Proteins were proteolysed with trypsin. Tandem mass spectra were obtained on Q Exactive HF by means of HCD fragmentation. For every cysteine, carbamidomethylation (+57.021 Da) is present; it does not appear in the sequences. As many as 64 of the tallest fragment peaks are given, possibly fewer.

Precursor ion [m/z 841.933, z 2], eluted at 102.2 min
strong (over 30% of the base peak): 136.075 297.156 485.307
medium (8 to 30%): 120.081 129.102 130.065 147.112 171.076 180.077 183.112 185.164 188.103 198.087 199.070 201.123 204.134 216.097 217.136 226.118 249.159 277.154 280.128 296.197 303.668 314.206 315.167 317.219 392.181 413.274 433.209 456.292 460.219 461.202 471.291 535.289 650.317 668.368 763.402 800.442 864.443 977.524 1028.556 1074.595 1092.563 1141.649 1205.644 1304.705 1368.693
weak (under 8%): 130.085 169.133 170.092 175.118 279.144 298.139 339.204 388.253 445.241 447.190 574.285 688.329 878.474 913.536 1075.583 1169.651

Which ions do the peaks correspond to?
y1-18 (129.10), y1-17 (130.09), imm Y (136.08), y1 (147.11), a2 (188.10), b2-18 (198.09), b2-17 (199.07), y2 (204.13), b2 (216.10), internal YL-28 (249.16), internal YL (277.15), b3-18 (297.16), b3-17 (298.14), b3 (315.17), y3 (317.22), y4 (388.25), internal YLD (392.18), internal LDM[Oxidation]A (447.19), b4-18 (460.22), b4-17 (461.20), y5-64 (471.29), y5 (535.29), b5-17 (574.29), y6 (650.32), b6-18 (688.33), y7 (763.40), y8 (864.44), y9-64 (913.54), y9 (977.52), y10-64 (1028.56), y10 (1092.56), y11-64 (1141.65), y11 (1205.64), y12-64 (1304.71), y12 (1368.69)

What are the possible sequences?
- QSVYLDLTLDM[Oxidation]ALGK (99%)

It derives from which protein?
Large ribosomal subunit protein uL1m (MRPL1, Q9BYD6, Homo sapiens), residues 119 to 133.

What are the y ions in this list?
y1, y2, y3, y4, y5, y6, y7, y8, y9, y10, y11 and y12.

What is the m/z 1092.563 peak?
The annotation at m/z 1092.563 is y10, which stands for the last 10 residues (DLTLDMALGK), charge 1+.

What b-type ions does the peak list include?
b2 and b3.